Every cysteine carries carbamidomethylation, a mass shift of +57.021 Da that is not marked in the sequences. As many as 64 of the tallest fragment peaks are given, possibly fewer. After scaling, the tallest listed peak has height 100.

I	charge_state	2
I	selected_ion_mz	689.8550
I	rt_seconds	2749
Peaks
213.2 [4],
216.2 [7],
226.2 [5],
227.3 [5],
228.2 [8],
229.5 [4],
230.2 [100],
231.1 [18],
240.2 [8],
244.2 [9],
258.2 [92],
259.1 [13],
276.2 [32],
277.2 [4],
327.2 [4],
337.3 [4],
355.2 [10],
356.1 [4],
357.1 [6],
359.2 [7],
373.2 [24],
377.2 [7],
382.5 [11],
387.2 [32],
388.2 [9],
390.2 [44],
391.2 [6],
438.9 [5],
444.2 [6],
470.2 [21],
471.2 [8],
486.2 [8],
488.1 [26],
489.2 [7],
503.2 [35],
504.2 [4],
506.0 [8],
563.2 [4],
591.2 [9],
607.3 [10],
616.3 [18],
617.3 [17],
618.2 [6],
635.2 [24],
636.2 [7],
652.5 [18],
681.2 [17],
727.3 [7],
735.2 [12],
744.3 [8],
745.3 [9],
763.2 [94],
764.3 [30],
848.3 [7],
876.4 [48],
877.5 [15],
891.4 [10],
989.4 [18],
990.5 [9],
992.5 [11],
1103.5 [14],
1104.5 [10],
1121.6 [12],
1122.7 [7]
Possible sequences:
#1 QFE[-18.0106]TFQILNEK (prob. 30%)
#2 QFET[-18.0106]FQILNEK (prob. 10%)
Same sequence; the site is what is uncertain.
Observed mass: 1377.695 Da
Peaks accounted for under the best match:
276.2: y2 +EK
390.2: y3 +N
503.2: y4 +L
616.3: y5 +I
744.3: y6 +Q
891.4: y7 +F
992.5: y8 +T
387.2: b3 +QFE[-18.0106]
488.1: b4 +T
635.2: b5 +F
763.2: b6 +Q
876.4: b7 +I
989.4: b8 +L
486.2: y4-NH3
727.3: y6-NH3
258.2: b2-H2O
470.2: b4-H2O
745.3: b6-H2O
359.2: a3
607.3: a5
848.3: a7
373.2: y3-NH3 or y6++
1103.5: y9 or b9
388.2: b3 M+1
391.2: y3 M+1
489.2: b4 M+1
504.2: y4 M+1
636.2: b5 M+1
764.3: b6 M+1
877.5: b7 M+1
990.5: b8 M+1

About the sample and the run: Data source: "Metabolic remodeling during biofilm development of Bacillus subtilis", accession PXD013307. Sample: Bacillus subtilis subsp. subtilis NCIB 3610 = ATCC 6051 = DSM 10. Conditions of this sample: strain: NCIB 3610; material: pellicle biofilm cells; time: 32 h. The proteins had been digested by trypsin. Ions fragmented via HCD. Fragment m/z values are accurate only to about 0.5.